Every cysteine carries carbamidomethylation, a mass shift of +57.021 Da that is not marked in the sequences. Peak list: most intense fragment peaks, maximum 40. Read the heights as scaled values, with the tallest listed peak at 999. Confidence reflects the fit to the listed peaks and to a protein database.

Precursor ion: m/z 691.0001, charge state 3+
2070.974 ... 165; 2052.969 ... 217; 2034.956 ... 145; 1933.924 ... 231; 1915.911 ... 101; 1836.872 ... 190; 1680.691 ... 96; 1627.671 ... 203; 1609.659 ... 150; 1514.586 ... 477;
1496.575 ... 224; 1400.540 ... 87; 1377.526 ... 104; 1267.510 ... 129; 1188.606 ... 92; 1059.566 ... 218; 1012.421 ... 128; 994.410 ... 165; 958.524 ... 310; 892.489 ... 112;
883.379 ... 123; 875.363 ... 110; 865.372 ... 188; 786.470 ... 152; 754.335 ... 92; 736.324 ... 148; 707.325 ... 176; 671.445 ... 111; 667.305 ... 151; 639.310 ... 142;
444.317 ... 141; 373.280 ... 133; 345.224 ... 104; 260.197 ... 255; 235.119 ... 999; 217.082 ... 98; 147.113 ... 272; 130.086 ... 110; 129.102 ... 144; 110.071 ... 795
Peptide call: HPHTGHSEETGDN(deam)NLALLK (confidence 98%)
PTMs: deamidation on N13
Monoisotopic mass: 2069.9766 Da
Bond coverage: 14 of 18
Source protein: Vitamin K-dependent protein Z (proz.L, A0A1L8HH14)
Protein positions: 259-277
Identified fragments: 235.119 [b2] | 110.071 [H immonium] | 1514.586 [b14] | 958.524 [y9] | 147.113 [y1] | 260.197 [y2] | 1933.924 [y18] | 1496.575 [b14-H2O] | 1059.566 [y10] | 1627.671 [b15] | 1836.872 [y17] | 865.372 [b8-H2O] | 994.410 [b9-H2O] | 2070.974 [prec] | 786.470 [y7] | 667.305 [b6] | 1609.659 [b15-H2O] | 736.324 [b7-H2O] | 129.102 [y1-H2O] | 639.310 [a6] | 444.317 [y4] | 373.280 [y3] | 1267.510 [b12-H2O] | 1012.421 [b9] | 883.379 [b8] | 671.445 [y6] | 130.086 [y1-NH3] | 1915.911 [y18-H2O] | 217.082 [int(SE)] | 1680.691 [b16-H2O] | 754.335 [b7] | 1188.606 [y11] | 1400.540 [b13]

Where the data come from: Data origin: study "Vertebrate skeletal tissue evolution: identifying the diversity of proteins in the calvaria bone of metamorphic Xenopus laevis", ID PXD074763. Organism of origin: Xenopus laevis. Sample conditions: material: calvaria bone (frontoparietal); time: stage NF60 (metamorphic tadpole). The protease here was trypsin. These spectra were measured on Q Exactive HF-X. Processing: isotope clusters collapsed and converted to charge 1; other peaks left as measured.